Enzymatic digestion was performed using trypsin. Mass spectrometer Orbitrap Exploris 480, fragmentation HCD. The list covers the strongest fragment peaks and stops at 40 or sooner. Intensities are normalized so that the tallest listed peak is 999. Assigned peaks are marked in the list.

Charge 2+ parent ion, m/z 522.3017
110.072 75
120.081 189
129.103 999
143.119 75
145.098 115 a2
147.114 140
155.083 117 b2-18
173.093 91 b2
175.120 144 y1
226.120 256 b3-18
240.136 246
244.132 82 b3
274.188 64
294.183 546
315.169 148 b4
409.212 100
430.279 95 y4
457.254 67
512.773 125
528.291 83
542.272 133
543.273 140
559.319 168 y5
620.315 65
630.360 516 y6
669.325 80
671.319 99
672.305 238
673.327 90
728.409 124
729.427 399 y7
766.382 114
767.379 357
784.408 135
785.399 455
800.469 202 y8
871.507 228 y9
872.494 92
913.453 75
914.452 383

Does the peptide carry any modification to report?
No, there is none to report.

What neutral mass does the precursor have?
(m/z − 1.00728) × 2 = 1042.589 Da.

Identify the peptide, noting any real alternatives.
ATAAVAELAAR, 99%

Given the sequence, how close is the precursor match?
Theoretical m/z = 522.2958, thus error = +11.2 ppm.